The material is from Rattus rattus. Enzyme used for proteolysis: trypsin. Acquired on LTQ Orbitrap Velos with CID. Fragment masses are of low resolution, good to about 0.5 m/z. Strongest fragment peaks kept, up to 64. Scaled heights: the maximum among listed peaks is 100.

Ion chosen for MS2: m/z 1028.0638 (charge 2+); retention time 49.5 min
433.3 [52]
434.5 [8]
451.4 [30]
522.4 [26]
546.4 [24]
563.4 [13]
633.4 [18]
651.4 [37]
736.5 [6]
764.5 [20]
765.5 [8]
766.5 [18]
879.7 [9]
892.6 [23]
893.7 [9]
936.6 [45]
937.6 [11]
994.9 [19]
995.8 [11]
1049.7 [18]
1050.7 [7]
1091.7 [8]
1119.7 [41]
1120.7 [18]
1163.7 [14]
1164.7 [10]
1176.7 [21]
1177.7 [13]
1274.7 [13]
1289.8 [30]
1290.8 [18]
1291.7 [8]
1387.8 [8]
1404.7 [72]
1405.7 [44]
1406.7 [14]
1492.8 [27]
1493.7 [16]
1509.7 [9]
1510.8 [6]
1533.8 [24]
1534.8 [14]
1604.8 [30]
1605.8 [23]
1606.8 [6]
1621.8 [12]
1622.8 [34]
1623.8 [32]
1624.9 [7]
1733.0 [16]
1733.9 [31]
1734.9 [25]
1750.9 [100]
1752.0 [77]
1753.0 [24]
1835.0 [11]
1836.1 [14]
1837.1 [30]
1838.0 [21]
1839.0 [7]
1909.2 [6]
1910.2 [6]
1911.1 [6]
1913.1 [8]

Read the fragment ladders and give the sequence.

The neutral mass of the precursor (m/z 1028.0638, 2+) is 2054.113 Da.

The y ladder begins at 19.018 (water plus a proton) and is read from the C-terminus:
y1 451.4: +432.4 = K(+304.21)
y2 522.4: +71.0 = A
y3 651.4: +129.0 = E
y4 766.5: +115.1 = D
y5 879.7: +113.2 = L/I
y6 936.6: +56.9 = G
y7 1049.7: +113.1 = L/I
y8 1163.7: +114.0 = N
y9 1291.7: +128.0 = Q
y? 1509.7: +218.0 = possibly A + F, or A + M(+15.99), or M + S
y? 1622.8: +113.1 = L/I
Between the last y ion and the whole peptide (MH+): 432.3 = Q with the terminal +304.21

b series | from N-terminus | start H+ (1.007):
b1 433.3: +432.3 = Q with the terminal +304.21
b2 546.4: +113.1 = L/I
b? 764.5: +218.1 = possibly A + F, or A + M(+15.99), or M + S
b? 892.6: +128.1 = Q
b? 1119.7: +227.1 = possibly A + R, or L/I + N, or Q + V
b? 1176.7: +57.0 = G
b? 1289.8: +113.1 = L/I
b? 1404.7: +114.9 = D
b? 1533.8: +129.1 = E
b? 1604.8: +71.0 = A
How far from the last b ion to MH+ minus water? 432.3 = K(+304.21)

Reading, N- to C-terminus: [+304.2054]-QL(218.1 Da)QNLGLDEAK[+304.2054] (unresolved stretches are given as masses). L = Leu or Ile.

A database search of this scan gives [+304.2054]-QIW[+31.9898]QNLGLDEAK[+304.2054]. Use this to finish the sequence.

218.1 = W[+31.9898] (calculated 218.069)
Whole peptide: calculated 2054.126 Da, measured 2054.113.

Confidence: 90%
Assigned peaks:
1404.7  b9
433.3  b1
936.6  y6
1405.7  b9 M+1
1119.7  b6
651.4  y3
1622.8  y11
1623.8  y11 M+1
1289.8  b8
1604.8  b11
451.4  y1
1492.8  y10-NH3
522.4  y2
1533.8  b10
546.4  b2
892.6  b4
1605.8  b11 M+1
1176.7  b7
764.5  b3
1290.8  b8 M+1
1049.7  y7
766.5  y4
1120.7  b6 M+1
633.4  y3-H2O
1493.7  y10-NH3 M+1
1163.7  y8
1534.8  b10 M+1
1274.7  y9-NH3
1177.7  b7 M+1
937.6  y6 M+1
1164.7  y8 M+1
879.7  y5
893.7  b4 M+1
1509.7  y10
1291.7  y9
765.5  b3 M+1
434.5  b1 M+1
1387.8  b9-NH3
1050.7  y7 M+1
1510.8  y10 M+1
736.5  a3